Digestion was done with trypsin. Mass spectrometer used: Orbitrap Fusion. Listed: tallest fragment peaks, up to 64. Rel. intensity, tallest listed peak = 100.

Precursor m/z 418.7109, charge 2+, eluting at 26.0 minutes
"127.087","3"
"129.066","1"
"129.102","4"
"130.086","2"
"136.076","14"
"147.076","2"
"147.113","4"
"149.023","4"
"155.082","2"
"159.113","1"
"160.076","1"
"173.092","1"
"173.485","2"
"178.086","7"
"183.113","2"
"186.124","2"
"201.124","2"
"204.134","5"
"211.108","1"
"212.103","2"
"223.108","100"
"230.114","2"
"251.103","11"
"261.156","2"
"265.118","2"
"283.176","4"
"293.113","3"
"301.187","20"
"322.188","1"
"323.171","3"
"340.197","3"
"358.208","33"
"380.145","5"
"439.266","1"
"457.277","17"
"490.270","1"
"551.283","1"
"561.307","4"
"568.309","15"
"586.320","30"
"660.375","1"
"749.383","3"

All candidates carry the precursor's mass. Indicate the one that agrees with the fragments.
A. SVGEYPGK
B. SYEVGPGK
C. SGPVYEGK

The answer is SYEVGPGK, option B.

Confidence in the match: 0.99
Interpreted peaks: 147.113: y1, 204.134: y2, 301.187: y3, 358.208: y4, 457.277: y5, 586.320: y6, 749.383: y7, 251.103: b2, 380.145: b3, 129.102: y1-H2O, 130.086: y1-NH3, 186.124: y2-H2O, 283.176: y3-H2O, 340.197: y4-H2O, 568.309: y6-H2O, 223.108: a2, 127.087: internal GP-CO, 155.082: internal GP, 212.103: internal GPG, 265.118: internal YE-CO, 293.113: internal YE, 136.076: imm Y